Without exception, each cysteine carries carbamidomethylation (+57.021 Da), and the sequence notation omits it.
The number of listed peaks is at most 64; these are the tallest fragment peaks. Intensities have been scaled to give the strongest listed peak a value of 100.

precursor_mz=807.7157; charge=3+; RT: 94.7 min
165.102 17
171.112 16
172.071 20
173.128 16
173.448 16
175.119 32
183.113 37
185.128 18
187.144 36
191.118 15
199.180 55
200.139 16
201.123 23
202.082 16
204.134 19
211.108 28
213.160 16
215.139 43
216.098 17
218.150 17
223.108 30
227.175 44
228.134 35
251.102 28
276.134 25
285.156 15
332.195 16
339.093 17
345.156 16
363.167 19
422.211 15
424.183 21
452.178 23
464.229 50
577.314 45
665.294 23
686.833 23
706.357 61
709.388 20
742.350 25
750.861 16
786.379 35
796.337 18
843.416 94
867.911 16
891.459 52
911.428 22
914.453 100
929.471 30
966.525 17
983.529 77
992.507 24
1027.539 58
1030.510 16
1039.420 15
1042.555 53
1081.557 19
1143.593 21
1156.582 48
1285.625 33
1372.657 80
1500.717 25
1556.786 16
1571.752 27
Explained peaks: internal-NG at 172.071 | internal-SL-CO at 173.128 | y1 at 175.119 | internal-SL-H2O at 183.113 | internal-LA at 185.128 | a2 at 200.139 | internal-SL at 201.123 | b2-NH3 at 211.108 | internal-QS at 216.098 | internal-SY-CO at 223.108 | b2 at 228.134 | internal-SY at 251.102 | b3 at 285.156 | internal-YAQ at 363.167 | y7++ at 422.211 | y4 at 464.229 | y5 at 577.314 | y12++ at 686.833 | y6 at 706.357 | y13-NH3++ at 742.350 | y13++ at 750.861 | y14++ at 786.379 | y7 at 843.416 | y15++ at 867.911 | y16++ at 911.428 | y8 at 914.453 | y9 at 1027.539 | y10 at 1156.582 | y11 at 1285.625 | y12 at 1372.657 | y13 at 1500.717 | y14 at 1571.752
Peptide: LNGDSLSYAQSEELAHEISMAR
Reliability: 50%
Other candidates: INGDSLSYAQSEELAHELSMAR 50%
I/L variants: identical fragment masses.

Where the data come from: Biological source: Fusobacterium nucleatum subsp. nucleatum ATCC 23726. Sample conditions: strain: ATCC 23726; material: cells; genome: NZ_CP028109.1. The peptides come from proteins digested with trypsin. Run on Orbitrap Fusion, fragmented with HCD.